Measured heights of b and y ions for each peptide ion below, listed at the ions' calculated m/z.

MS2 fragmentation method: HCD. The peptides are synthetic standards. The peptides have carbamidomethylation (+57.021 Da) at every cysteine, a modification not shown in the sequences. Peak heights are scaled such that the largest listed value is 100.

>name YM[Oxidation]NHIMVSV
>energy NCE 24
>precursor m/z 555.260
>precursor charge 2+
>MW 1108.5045
118.086:17 <y1> | 205.118:98 <y2> | 304.187:10 <y3> | 311.106:2 <b2> | 338.150:3 <b5(2+)> |
403.670:18 <b6(2+)> | 435.227:2 <y4> | 453.204:20 <b7(2+)> | 496.720:39 <b8(2+)> | 562.208:4 <b4> |
675.292:15 <b5> | 799.413:3 <y7> | 806.332:50 <b6> | 905.401:100 <b7> | 946.448:2 <y8> |
992.433:24 <b8>
//

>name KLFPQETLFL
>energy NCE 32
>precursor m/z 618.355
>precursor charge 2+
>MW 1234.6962
132.102:31 <y1> | 242.186:7 <b2> | 279.170:80 <y2> | 307.687:3 <b5(2+)> | 389.255:37 <b3> |
422.732:6 <b7(2+)> | 479.274:2 <b8(2+)> | 614.366:10 <b5> | 743.409:19 <b6> | 844.456:45 <b7> |
847.456:7 <y7> | 957.540:100 <b8> | 1104.609:21 <b9>
//

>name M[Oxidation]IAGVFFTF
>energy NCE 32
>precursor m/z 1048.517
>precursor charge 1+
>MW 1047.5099
166.086:37 <y1> | 261.127:100 <b2> | 332.164:93 <b3> | 389.185:73 <b4> | 488.254:26 <b5> |
901.482:77 <y8>
//

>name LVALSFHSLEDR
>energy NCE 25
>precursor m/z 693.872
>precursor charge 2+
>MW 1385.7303
175.119:13 <y1> | 213.160:27 <b2> | 284.197:44 <b3> | 290.146:16 <y2> | 378.685:3 <y6(2+)> |
397.281:7 <b4> | 419.188:5 <y3> | 452.220:3 <y7(2+)> | 484.313:4 <b5> | 495.736:13 <y8(2+)> |
532.273:6 <y4> | 552.278:29 <y9(2+)> | 587.796:100 <y10(2+)> | 619.305:27 <y5> | 631.381:3 <b6> |
637.330:17 <y11(2+)> | 756.363:34 <y6> | 768.440:10 <b7> | 855.472:3 <b8> | 903.432:24 <y7> |
968.556:2 <b9> | 990.464:56 <y8> | 1097.599:8 <b10> | 1103.548:14 <y9> | 1174.585:32 <y10> |
1212.626:8 <b11> | 1273.654:1 <y11>
//